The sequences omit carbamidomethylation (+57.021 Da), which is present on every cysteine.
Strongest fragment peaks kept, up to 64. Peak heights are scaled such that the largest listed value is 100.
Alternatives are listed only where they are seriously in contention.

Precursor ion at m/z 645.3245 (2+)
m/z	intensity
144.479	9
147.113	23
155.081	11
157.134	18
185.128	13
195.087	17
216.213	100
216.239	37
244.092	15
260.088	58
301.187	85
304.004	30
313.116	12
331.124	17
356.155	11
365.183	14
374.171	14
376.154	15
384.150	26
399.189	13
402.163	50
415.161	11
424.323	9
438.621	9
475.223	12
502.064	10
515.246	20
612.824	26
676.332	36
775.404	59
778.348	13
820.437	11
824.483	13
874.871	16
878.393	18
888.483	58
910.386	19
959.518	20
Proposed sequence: SGDAAIVDM[+15.9949]IPGK
Posterior probability: 75%
Lower-ranked matches: SGDAAIVEM[+15.9949]VPGK - 15%
The fragments do not clearly separate these candidates.
Fragment assignments, assuming the first: 147.113 = y1 +K, 301.187 = y3 +PG, 676.332 = y6 +DM[+15.9949]I, 775.404 = y7 +V, 888.483 = y8 +I, 959.518 = y9 +A, 260.088 = b3 +SGD, 331.124 = b4 +A, 402.163 = b5 +A, 515.246 = b6 +I, 824.483 = y8-CH4SO, 313.116 = b4-H2O, 384.150 = b5-H2O, 155.081 = internal PG, 157.134 = internal AI-CO, 185.128 = internal AI, 244.092 = internal GDA, 376.154 = internal DM[+15.9949]I, 475.223 = internal IVDM[+15.9949]

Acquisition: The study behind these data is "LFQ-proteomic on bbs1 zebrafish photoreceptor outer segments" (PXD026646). Taxon: Danio rerio. Experimental condition: material: photoreceptor outer segments (retina); genotype: bbs1 knockout; time: adult, 5 months; extract: sucrose gradient enriched outer segments. Peptides were generated by digestion with trypsin. Instrument used: Q Exactive HF. Fragmentation used: HCD.